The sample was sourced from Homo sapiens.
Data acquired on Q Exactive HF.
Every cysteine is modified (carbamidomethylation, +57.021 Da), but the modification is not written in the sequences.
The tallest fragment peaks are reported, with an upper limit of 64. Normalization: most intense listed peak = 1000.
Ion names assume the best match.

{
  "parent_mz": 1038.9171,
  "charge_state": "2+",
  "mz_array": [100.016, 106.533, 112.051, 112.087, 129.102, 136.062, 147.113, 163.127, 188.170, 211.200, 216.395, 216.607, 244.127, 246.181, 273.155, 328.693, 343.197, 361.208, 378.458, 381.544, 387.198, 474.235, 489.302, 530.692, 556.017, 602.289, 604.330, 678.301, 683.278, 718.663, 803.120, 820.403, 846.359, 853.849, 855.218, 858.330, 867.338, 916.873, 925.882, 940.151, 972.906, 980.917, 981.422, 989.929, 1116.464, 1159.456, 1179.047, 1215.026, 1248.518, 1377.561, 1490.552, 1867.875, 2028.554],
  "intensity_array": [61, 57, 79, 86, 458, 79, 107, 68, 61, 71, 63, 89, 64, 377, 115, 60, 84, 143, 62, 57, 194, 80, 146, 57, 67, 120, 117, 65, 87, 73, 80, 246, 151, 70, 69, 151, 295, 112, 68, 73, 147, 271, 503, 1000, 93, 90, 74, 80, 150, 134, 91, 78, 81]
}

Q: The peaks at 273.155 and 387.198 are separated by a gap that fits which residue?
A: The residue mass of asparagine (N) is 114.043, which matches the gap of 114.043.

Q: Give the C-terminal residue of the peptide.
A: Lysine (K).

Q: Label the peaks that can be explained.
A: 147.113 = y1 +K, 246.181 = y2 +V, 361.208 = y3 +D, 489.302 = y4 +K, 604.330 = y5 +D, 820.403 = y7 +SE, 273.155 = b3 +SGK, 387.198 = b4 +N, 474.235 = b5 +S, 602.289 = b6 +Q, 846.359 = b8 +ED, 129.102 = y1-H2O, 343.197 = y3-H2O, 1248.518 = y11-H3PO4, 1377.561 = y12-H3PO4, 853.849 = y15-H3PO4^2+, 1159.456 = b11-H3PO4, 1490.552 = b14-H3PO4, 867.338 = b16-H3PO4^2+, 916.873 = b17-H3PO4^2+, 989.929 = parent-H3PO4^2+, 244.127 = int DK

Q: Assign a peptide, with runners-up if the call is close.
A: SGKNSQEDS(ph)EDSEDKDVK - firm